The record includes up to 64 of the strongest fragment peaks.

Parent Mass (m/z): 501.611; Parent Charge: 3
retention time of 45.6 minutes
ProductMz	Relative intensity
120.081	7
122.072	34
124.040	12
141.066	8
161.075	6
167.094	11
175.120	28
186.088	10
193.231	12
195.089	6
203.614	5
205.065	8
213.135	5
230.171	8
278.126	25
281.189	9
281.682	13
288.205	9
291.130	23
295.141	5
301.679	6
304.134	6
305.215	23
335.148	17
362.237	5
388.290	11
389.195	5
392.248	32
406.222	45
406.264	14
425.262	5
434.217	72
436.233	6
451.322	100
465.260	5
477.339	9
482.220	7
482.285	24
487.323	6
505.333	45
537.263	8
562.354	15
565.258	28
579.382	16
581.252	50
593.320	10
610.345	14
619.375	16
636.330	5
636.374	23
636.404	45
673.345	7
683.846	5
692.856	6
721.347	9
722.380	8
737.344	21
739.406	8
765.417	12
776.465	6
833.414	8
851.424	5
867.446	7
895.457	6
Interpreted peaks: y1 +R 175.120 | y2 +L 288.205 | y3 +H 425.262 | y3++ 213.135 | y4 +G 482.285 | y5 +Q 610.345 | y7 +EQ 867.446 | b1 +(tmtpro)-S 392.248 | b2 +L 505.333 | b3 +M 636.374 | b4 +E 765.417 | y4-NH3 465.260 | y5-NH3 593.320 | b2-H2O 487.323 | a2 477.339 | int QGHL 436.233 | cleaved tag 305.215
ID: (tmtpro)-SLMEQQGHLR (high)
PTMs: a TMTpro tag on the N-terminus
Calculated monoisotopic mass: 1501.7996 Da
Matched intensity: 26%
Bonds covered: 9 of 9
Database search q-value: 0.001
From protein: Pericentrin (Pcnt, P48725)
Taxon: Mus musculus
Observed mass: 1501.811 Da
Order not fixed by the main ion series: none

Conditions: Sampled organism(s): Mus musculus. Recorded for this sample: run type: fraction series; material: hippocampus; fraction: 40. enzyme=trypsin. MS/MS on Orbitrap Exploris 480, fragmentation by HCD.